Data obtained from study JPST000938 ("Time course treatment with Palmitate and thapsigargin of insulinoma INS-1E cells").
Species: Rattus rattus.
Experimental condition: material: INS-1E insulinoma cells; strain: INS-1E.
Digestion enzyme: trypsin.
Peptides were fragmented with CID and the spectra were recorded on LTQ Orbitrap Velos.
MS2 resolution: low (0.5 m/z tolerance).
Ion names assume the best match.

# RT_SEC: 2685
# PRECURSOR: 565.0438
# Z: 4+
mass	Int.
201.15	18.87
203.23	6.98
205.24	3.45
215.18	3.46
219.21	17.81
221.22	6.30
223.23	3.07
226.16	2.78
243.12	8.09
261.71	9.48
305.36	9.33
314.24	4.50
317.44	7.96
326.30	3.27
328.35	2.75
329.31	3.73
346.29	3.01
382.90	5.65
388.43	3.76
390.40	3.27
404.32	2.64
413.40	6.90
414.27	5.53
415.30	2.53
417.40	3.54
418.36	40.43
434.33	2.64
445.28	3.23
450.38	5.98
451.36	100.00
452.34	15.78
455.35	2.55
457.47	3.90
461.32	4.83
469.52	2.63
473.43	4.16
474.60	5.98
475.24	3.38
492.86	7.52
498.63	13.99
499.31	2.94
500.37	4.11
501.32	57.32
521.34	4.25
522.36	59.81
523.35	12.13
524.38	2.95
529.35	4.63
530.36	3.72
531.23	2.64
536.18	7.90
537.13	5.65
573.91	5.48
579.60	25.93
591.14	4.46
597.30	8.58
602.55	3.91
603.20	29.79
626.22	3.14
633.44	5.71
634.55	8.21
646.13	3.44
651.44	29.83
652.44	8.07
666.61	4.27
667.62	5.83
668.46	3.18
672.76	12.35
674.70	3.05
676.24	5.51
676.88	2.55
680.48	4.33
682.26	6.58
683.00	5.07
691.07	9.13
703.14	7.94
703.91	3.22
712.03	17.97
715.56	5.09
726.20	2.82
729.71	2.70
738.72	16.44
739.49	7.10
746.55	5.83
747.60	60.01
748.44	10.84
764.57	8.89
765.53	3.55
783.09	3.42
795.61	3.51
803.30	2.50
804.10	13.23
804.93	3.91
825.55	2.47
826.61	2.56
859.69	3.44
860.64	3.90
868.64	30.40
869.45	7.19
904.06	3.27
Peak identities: b(2) = 243.12, y(2)²⁺ = 261.71, y(5)²⁺ = 418.36, y(1) = 451.36, y(1)+i = 452.34, y(2) = 522.36, y(2)+i = 523.35, b(5) = 529.35, b(8)²⁺ = 603.20, y(12)³⁺ or y(3)-NH3 = 634.55, y(3) = 651.44, y(3)+i = 652.44, y(13)³⁺ = 672.76, b(10)²⁺ = 712.03, b(11)-H2O²⁺ or b(11)-NH3²⁺ = 738.72, b(11)²⁺ = 747.60, y(4) = 764.57, y(4)+i = 765.53, b(12)²⁺ = 804.10, b(13)²⁺ = 868.64
Candidates:
#1 (+42.01)-AENGDNEK(+304.21)M(+15.99)AALEAK(+304.21) (confidence 99%)
PTMs: acetylation on the N-terminus, an iTRAQ 8-plex tag on K8, oxidation on M9 and an iTRAQ 8-plex tag on K15
Monoisotopic mass: 2256.1517 Da
Explained intensity: 51%
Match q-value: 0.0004
Observed mass: 2256.146 Da
Stretches of unproven order: A1-E2, N3-D5, N6-K8, M9-A10